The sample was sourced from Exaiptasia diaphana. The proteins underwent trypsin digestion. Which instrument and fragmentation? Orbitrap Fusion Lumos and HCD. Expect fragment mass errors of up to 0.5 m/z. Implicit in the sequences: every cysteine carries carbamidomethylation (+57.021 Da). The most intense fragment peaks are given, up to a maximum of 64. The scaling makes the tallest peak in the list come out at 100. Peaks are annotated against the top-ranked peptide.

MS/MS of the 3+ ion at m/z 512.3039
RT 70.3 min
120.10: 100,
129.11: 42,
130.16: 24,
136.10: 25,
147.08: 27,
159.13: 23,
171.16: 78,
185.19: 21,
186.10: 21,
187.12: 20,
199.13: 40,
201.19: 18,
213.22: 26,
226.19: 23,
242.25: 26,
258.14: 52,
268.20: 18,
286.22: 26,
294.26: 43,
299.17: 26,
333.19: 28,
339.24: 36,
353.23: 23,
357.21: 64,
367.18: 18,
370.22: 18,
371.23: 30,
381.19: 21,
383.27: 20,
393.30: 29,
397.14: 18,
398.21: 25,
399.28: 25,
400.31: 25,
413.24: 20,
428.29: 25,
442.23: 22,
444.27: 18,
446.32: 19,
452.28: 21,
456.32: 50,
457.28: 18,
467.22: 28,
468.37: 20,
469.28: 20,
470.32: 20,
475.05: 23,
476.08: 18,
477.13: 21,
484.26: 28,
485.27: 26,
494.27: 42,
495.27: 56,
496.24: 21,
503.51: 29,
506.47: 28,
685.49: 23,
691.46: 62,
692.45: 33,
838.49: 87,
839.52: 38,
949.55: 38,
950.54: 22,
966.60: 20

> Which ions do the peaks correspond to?
y1 +K at 147.08, y2 +F at 294.26, y3 +V at 393.30, y6 +GQL at 691.46, y7 +F at 838.49, y8 +Q at 966.60, y8^2 at 484.26, b2 +VV at 199.13, b3 +S at 286.22, b4 +A at 357.21, b5 +V at 456.32, y1-H2O at 129.11, b3-H2O at 268.20, b4-H2O at 339.24, a2 at 171.16, a3 at 258.14, a5 at 428.29, imm(F) at 120.10, b5 isotope at 457.28, y6 isotope at 692.45, y7 isotope at 839.52

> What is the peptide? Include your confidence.
VVSAVLQFGQLVFK 99%

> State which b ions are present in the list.
b2, b3, b4 and b5.

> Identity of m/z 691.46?
m/z 691.46 is assigned as y6, that is, the last 6 residues (GQLVFK), charge 1+.

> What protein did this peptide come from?
Uncharacterized protein (A0A913XA20), residues 353 to 366.